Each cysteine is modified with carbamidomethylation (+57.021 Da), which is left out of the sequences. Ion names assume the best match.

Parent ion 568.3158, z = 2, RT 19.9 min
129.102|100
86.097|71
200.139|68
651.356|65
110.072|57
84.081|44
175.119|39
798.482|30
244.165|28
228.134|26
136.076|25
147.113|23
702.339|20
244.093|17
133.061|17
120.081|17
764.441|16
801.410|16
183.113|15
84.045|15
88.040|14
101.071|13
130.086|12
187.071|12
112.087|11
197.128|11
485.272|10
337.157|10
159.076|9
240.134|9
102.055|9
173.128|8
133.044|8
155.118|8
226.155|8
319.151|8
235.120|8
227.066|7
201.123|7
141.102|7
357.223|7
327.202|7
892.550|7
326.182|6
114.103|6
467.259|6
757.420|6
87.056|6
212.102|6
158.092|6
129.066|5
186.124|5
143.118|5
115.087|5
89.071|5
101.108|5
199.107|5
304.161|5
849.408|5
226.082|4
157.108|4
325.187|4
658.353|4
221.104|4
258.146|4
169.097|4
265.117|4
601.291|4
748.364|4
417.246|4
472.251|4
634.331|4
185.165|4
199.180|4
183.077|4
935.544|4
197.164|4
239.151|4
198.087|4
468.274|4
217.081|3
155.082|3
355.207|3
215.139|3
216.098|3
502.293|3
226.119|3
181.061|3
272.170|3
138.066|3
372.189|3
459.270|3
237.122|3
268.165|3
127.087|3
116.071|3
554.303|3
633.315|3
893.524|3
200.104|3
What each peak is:
| m/z | ion |
|---|---|
| 175.119 | y1 |
| 304.161 | y2 |
| 417.246 | y3 |
| 554.303 | y4 |
| 651.356 | y5 |
| 326.182 | y5++ |
| 764.441 | y6 |
| 244.093 | b2 |
| 372.189 | b3 |
| 485.272 | b4 |
| 157.108 | y1-H2O |
| 158.092 | y1-NH3 |
| 634.331 | y5-NH3 |
| 502.293 | y8-NH3++ |
| 226.082 | b2-H2O |
| 227.066 | b2-NH3 |
| 467.259 | b4-H2O |
| 472.251 | b8-H2O++ |
| 88.040 | a1 |
| 216.098 | a2 |
| 84.045 | imm E-H2O |
| 84.081 | imm K-NH3 |
| 86.097 | imm L/I |
| 101.071 | imm Q |
| 101.108 | imm K |
| 102.055 | imm E |
| 110.072 | imm H |
| 112.087 | imm R-NH3 |
Assignment: DQKLPHLER
Certainty: 99%
Could also be: none in contention
Mods: none | Formula: C49H82N16O15 | Theoretical neutral mass: 1134.6146 Da | Precursor mass error: +2.2 ppm | Source protein: Trifunctional purine biosynthetic protein adenosine-3 (GART, P22102) | Position in protein: 596-604

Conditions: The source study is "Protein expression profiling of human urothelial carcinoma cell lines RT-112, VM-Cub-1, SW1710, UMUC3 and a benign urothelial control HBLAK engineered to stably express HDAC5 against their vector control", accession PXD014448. The sample was taken from Homo sapiens. Conditions of this sample: strain: UM-UC-3; material: cultured cells; genotype: empty vector control; health: urothelial carcinoma; medium: DMEM GlutaMAX with 10% fetal calf serum. The protease used was trypsin. The spectra come from Q Exactive, and fragmentation was by HCD.